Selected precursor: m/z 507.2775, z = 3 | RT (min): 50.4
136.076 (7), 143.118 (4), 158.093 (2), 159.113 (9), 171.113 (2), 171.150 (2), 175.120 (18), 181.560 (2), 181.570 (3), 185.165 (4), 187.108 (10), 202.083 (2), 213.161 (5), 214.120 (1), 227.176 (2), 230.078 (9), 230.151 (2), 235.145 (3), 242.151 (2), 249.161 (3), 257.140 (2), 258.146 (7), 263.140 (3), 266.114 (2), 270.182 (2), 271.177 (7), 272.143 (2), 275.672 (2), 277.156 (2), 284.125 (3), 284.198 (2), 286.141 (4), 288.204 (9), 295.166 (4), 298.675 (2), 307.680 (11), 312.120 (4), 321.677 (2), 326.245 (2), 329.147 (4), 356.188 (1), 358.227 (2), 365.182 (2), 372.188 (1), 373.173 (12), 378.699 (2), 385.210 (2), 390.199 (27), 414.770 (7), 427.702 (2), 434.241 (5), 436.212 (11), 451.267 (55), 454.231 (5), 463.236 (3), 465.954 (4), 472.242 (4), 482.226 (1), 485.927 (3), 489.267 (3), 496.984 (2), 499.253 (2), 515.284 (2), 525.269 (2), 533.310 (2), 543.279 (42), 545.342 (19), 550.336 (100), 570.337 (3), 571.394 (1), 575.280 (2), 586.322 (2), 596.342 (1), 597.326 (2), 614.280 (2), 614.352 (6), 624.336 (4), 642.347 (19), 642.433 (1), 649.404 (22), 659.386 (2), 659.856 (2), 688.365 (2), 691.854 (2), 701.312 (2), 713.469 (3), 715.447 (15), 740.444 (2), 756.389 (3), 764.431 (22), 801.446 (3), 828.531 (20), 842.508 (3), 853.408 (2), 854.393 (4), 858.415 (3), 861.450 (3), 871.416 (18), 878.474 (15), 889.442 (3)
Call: K[+42.0106]SDK[+42.0106]VNDVVYIR (55%); else [+42.0106]-KSDK[+42.0106]VNDVVYIR (30%)
These differ only in where the modification sits.
Source protein: Protein SCP160 (SCP160, P06105)
Protein positions: 1192-1203
Measured neutral mass: 1518.811 Da
Peak labels (best match): y4 (550.336); y3 (451.267); b4 (543.279); y6 (764.431); y5 (649.404); b5 (642.347); y1 (175.120); b7 (871.416); y7 (878.474); b3 (373.173); b7++ (436.212); y2 (288.204); internal ND (230.078); b2 (258.146); y2-NH3 (271.177); immonium Y (136.076); a5 (614.352); y3-NH3 (434.241); a1 (143.118); b7-NH3 (854.393); internal VND (329.147); internal DK[+42.0106] (286.141); internal SDK[+42.0106]V (472.242); b5-H2O (624.336); b6 (756.389); b4-H2O++ (263.140); y7-NH3 (861.450); internal YI-CO (249.161); y4-NH3 (533.310); internal DK[+42.0106]VN (499.253); b7-H2O (853.408); internal YI (277.156); y1-NH3 (158.093); internal DK[+42.0106]V (385.210); a2 (230.151); b4++ (272.143); b7-NH3++ (427.702); internal ND-CO (202.083); b5++ (321.677); internal K[+42.0106]V (270.182); b4-H2O (525.269); b6++ (378.699); a4 (515.284); y4++ (275.672); internal VN (214.120)

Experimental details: The origin of the sample is Saccharomyces cerevisiae. The sample: material: cells; medium: medium lacking leucine and uracil. Enzyme used for proteolysis: trypsin. Instrument and fragmentation method: Orbitrap Eclipse, HCD.